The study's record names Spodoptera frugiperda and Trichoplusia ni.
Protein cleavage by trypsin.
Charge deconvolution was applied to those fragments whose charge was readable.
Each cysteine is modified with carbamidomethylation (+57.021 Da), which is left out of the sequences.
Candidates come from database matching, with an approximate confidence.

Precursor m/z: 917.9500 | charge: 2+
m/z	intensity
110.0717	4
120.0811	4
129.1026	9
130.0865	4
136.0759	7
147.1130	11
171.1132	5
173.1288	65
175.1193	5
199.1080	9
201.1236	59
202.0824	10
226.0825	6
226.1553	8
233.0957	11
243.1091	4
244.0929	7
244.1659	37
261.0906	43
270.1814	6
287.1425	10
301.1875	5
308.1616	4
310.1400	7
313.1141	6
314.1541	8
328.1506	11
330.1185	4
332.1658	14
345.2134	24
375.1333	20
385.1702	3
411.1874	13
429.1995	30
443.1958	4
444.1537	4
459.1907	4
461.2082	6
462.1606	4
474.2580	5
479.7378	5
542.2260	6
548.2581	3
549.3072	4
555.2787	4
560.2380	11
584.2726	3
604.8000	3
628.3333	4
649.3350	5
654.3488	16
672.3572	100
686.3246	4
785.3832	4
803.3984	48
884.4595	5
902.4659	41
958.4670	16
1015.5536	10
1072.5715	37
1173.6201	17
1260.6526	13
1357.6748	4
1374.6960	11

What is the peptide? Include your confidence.
1. SIMENSTGIVMPTETPK | confident, 99%

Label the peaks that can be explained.
147.1130 → y1
244.1659 → y2
345.2134 → y3
474.2580 → y4
672.3572 → y6
803.3984 → y7
902.4659 → y8
1015.5536 → y9
1072.5715 → y10
1173.6201 → y11
1260.6526 → y12
1374.6960 → y13
201.1236 → b2
332.1658 → b3
461.2082 → b4
129.1026 → y1-H2O
130.0865 → y1-NH3
226.1553 → y2-H2O
654.3488 → y6-H2O
785.3832 → y7-H2O
884.4595 → y8-H2O
1357.6748 → y13-NH3
314.1541 → b3-H2O
443.1958 → b4-H2O
173.1288 → a2
171.1132 → internal-GI
199.1080 → internal-PT
202.0824 → internal-NS
226.0825 → internal-EN-H2O
233.0957 → internal-ME-CO
244.0929 → internal-EN
261.0906 → internal-ME
270.1814 → internal-GIV
310.1400 → internal-PTE-H2O
328.1506 → internal-PTE
375.1333 → internal-MEN
429.1995 → internal-PTET
459.1907 → internal-MPTE